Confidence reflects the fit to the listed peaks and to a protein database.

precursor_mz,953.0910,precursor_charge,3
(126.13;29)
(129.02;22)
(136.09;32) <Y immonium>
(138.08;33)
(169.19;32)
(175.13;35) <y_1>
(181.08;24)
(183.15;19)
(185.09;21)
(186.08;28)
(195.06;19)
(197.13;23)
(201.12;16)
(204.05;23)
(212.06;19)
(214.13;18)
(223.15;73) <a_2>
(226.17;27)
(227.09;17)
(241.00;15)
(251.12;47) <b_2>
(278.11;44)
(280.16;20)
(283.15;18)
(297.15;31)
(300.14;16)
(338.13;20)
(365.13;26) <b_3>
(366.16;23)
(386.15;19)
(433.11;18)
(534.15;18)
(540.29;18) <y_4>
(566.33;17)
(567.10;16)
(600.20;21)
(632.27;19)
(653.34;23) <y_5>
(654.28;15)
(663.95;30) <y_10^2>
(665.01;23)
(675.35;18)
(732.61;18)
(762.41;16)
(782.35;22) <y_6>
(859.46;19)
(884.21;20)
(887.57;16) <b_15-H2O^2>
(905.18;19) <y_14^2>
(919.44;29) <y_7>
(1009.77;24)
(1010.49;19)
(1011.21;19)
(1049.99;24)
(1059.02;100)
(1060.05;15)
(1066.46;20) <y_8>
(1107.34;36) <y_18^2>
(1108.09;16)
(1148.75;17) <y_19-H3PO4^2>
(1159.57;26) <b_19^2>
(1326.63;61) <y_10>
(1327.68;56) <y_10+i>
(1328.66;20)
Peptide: SYNVT[Phospho]PPPIEESHPYFHEIYSDR
Match probability: 0.95
Calculated mass: 2856.2432 Da
From protein: Bisphosphoglycerate mutase (Bpgm, P15327)
Protein positions: 118-140
Protein's organism: Mus musculus
Order taken from the database: S1-Y2, V4-T5, P6-I9, E10-H13, P14-Y15, Y20-D22

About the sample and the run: Source organism: Mus musculus. Instrument: Orbitrap Fusion Lumos. Low-resolution MS/MS; allow 0.5 m/z on fragment masses.